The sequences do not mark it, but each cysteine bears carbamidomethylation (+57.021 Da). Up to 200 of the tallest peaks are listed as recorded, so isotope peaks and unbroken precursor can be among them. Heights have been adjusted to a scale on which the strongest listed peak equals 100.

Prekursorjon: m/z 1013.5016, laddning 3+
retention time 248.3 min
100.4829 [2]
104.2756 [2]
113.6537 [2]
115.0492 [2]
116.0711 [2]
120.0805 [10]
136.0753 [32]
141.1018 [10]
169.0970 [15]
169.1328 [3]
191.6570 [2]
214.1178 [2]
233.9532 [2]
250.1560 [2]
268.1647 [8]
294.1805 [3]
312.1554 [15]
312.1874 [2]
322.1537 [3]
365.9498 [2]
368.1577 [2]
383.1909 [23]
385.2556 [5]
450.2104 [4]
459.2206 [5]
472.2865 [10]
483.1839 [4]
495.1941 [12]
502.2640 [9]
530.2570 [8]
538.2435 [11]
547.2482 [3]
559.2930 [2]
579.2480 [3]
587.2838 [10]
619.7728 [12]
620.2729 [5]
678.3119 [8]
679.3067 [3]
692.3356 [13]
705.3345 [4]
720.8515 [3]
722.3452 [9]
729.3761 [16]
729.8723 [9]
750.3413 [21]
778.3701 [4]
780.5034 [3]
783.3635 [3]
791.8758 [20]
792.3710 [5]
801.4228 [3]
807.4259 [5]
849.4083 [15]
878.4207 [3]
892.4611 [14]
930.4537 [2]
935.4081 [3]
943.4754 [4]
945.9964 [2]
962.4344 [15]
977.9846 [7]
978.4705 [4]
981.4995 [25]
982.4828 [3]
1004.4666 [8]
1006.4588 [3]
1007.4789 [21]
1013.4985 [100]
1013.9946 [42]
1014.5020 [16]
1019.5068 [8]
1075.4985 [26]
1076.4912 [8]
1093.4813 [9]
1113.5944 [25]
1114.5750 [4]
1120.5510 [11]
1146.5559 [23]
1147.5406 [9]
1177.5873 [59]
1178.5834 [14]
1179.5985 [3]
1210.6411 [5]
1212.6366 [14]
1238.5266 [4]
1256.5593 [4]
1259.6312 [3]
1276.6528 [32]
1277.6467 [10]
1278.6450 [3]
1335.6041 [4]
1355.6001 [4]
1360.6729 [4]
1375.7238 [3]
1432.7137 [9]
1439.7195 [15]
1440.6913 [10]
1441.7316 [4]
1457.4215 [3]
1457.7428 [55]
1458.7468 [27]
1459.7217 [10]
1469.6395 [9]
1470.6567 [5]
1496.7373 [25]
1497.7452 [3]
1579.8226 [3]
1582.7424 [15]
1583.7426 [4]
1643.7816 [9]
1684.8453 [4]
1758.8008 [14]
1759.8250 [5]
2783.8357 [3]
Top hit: (+42.01)-ADHQPLTEASYVNLPTIALCNTDSPLR
Posterior probability: 0.90
Chemical formula: C131H208N36O45S
Theoretical neutral mass: 3037.4815 Da
Precursor mass error: +0.5 ppm
Intensity explained: 37%
Neutral mass: 3037.483 Da
Peaks accounted for:
136.0753  Y immonium
385.2556  y3+
472.2865  y4+
538.2435  b10-NH3++
619.7728  b11-NH3++
620.2729  b11-NH3++ 13C
720.8515  y13-NH3++
729.3761  y13++
729.8723  y13++ 13C
892.4611  y16++
962.4344  y8+
982.4828  b18++
1007.4789  parent-H2O+++
1013.4985  parent+++
1075.4985  y9+
1146.5559  y10+
1238.5266  b11-NH3+
1259.6312  y11+
1360.6729  y12+
1432.7137  b26++
1439.7195  y13-H2O+
1440.6913  y13-NH3+
1457.7428  y13+
1458.7468  y13+ 13C
1684.8453  y15+

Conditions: Taxonomy: Homo sapiens. The sample: fraction: 01. Proteolytic enzyme: trypsin. How were the ions fragmented? By HCD.